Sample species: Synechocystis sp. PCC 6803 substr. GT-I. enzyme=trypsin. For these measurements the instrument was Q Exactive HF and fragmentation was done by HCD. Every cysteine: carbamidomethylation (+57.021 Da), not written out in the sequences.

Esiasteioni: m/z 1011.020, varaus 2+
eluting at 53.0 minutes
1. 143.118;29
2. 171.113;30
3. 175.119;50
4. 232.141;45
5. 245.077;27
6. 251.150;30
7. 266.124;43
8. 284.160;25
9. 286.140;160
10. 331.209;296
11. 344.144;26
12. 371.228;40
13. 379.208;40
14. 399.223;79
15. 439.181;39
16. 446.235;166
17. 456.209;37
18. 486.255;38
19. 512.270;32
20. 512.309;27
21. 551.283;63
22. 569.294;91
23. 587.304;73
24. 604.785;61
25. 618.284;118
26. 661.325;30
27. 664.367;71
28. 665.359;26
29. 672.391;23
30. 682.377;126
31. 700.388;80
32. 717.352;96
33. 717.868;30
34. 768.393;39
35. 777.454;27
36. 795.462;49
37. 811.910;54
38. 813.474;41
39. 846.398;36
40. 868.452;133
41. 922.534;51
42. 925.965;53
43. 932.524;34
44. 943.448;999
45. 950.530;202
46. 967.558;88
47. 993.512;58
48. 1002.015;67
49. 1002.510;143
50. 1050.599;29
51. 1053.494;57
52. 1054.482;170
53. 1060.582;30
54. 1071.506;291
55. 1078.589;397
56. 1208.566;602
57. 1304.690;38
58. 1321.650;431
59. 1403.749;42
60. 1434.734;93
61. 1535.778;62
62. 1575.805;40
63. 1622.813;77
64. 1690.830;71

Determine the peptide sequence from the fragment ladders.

From precursor m/z 1011.020 and charge 2+, the neutral mass comes to 2020.025 Da.

Start at 19.018 (water plus a proton) and follow the y series from the C-terminus:
y1 175.119: +156.101 = R
y2 232.141: +57.022 = G
y3 331.209: +99.068 = V
y4 446.235: +115.026 = D
y6 618.284: +172.049 = a gap, perhaps D + G
y7 717.352: +99.068 = V
y8 846.398: +129.046 = E
y9 943.448: +97.050 = P
y10 1071.506: +128.058 = Q
y11 1208.566: +137.060 = H
y12 1321.650: +113.084 = L/I
y13 1434.734: +113.084 = L/I
y14 1535.778: +101.044 = T
y15 1622.813: +87.035 = S
From the end of the y ladder to the whole peptide (MH+): 398.22 = an open gap

Starting from a proton (1.007), the b series reads from the N-terminus:
b2 171.113: +170.106 = a gap, perhaps A + V, or G + L/I
b3 286.140: +115.027 = D
b4 399.223: +113.083 = L/I
b5 486.255: +87.032 = S
b6 587.304: +101.049 = T
b7 700.388: +113.084 = L/I
b8 813.474: +113.086 = L/I
b9 950.530: +137.056 = H
b10 1078.589: +128.059 = Q
b12 1304.690: +226.101 = a gap, perhaps E + P
b13 1403.749: +99.059 = V
b15 1575.805: +172.056 = a gap, perhaps D + G
b16 1690.830: +115.025 = D
Gap between the last b ion and the whole peptide (MH+, less water): 312.19 = possibly R + R

Result: (170.106 Da)DLSTLLHQPEV(172.056 Da)DVGR, incomplete where a mass is shown. Read L as L or I.

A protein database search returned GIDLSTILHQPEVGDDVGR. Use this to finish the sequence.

GI weighs 170.106, for the gap of 170.106.
GD weighs 172.048, for the gap of 172.056.
The whole peptide comes to 2020.023 Da, against 2020.025 measured.

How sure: 99%
Ions assigned: 143.12 a2; 171.11 b2; 175.12 y1; 232.14 y2; 251.15 int LH; 266.12 int HQ; 286.14 b3; 331.21 y3; 371.23 a4; 379.21 int LHQ; 399.22 b4; 446.24 y4; 486.26 b5; 569.29 b6-H2O; 587.30 b6; 604.79 y11 2+; 618.28 y6; 661.33 y12 2+; 672.39 a7; 682.38 b7-H2O; 700.39 b7; 717.35 y7; 717.87 y13 2+; 768.39 y14 2+; 795.46 b8-H2O; 811.91 y15 2+; 813.47 b8; 846.40 y8; 868.45 y16 2+; 922.53 a9; 925.97 y17 2+; 932.52 b9-H2O; 943.45 y9; 950.53 b9; 1002.02 prec-H2O 2+; 1002.51 prec-NH3 2+; 1050.60 a10; 1053.49 y10-H2O; 1054.48 y10-NH3; 1060.58 b10-H2O; 1071.51 y10; 1078.59 b10; 1208.57 y11; 1304.69 b12; 1321.65 y12; 1403.75 b13; 1434.73 y13; 1535.78 y14; 1575.81 b15; 1622.81 y15; 1690.83 b16